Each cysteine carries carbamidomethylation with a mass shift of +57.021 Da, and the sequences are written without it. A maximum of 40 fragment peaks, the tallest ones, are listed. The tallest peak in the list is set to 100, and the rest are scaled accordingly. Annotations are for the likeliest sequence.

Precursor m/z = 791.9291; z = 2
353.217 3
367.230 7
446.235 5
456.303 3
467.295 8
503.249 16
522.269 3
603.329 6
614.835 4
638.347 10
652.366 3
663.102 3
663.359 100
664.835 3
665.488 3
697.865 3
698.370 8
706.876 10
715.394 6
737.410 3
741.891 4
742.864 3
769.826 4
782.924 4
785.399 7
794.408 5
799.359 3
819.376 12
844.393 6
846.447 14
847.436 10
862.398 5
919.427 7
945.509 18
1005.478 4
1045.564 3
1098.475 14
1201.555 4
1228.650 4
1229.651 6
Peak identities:
446.235: y4
503.249: y5
715.394: y7
846.447: y8
945.509: y9
1228.650: y12
614.835: y12++
663.359: y13++
706.876: y14++
638.347: b7
737.410: b8
698.370: y7-NH3
697.865: y14-H2O++
782.924: prec-H2O++
1229.651: y12 isotope
Sequences that fit:
1) IGSPPSVVMLVGSSPR: high
Modified residues: none
Chemical formula: C69H119N19O21S
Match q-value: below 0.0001
Order not shown by the fragments: I1-G2, P5-V7, L10-V11, S13-R16

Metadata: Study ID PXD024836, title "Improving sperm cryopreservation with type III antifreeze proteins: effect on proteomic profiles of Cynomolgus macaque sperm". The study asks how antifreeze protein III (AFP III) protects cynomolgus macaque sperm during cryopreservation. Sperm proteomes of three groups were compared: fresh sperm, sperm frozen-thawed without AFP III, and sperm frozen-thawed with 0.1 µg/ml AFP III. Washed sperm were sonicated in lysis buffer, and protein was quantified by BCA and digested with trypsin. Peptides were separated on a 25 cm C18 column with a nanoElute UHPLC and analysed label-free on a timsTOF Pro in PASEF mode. The sample: organism: Macaca fascicularis; material: sperm. The proteins had been digested by trypsin. The mass spectrometer was timsTOF Pro.